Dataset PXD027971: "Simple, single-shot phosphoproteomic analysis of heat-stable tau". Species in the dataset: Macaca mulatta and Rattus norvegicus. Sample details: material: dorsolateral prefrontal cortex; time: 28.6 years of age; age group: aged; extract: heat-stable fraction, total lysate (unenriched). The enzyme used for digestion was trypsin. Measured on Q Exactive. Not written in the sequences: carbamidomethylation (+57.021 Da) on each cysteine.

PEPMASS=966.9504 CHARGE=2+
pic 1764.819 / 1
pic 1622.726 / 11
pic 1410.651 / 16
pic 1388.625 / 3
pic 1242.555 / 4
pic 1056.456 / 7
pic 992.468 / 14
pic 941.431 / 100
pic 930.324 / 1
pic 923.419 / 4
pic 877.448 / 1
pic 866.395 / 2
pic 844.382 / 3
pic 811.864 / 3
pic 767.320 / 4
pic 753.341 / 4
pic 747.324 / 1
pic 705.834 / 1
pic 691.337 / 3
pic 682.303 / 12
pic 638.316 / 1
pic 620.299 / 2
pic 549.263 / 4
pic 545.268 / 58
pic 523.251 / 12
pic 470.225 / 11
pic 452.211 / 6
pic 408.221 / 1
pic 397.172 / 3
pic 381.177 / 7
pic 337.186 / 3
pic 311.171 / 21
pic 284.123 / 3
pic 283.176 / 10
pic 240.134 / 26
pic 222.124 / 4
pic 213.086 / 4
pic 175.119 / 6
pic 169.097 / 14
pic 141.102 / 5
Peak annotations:
mz,ion
175.119,y1 +R
545.268,y5
747.324,y7 +SD
844.382,y8 +P
941.431,y9 +P
1056.456,y10 +D
1242.555,y12 +SV
1410.651,y14 +PA
705.834,y14^2
1622.726,y16 +PD
811.864,y16^2
1764.819,y18 +AA
169.097,b2 +AP
240.134,b3 +A
311.171,b4 +A
408.221,b5 +P
523.251,b6 +D
620.299,b7 +P
691.337,b8 +A
877.448,b10 +SV
992.468,b11 +D
1388.625,b15
923.419,y9-H2O
222.124,b3-H2O
141.102,a2
283.176,a4
213.086,internal-PD
284.123,internal-APD
337.186,internal-PAAP
381.177,internal-APDP
397.172,internal-DPPS
452.211,internal-PAAPD
470.225,internal-PASVD
549.263,internal-PAAPDP
Call: APAAPDPASVDPPSDPSADR [very strong, 99%]
PTMs: none | Monoisotopic mass: 1931.8861 Da | Explained intensity: 94% | Cleavages seen: 13 of 19 | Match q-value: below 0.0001 | Organism: Macaca mulatta | Measured neutral mass: 1931.886 Da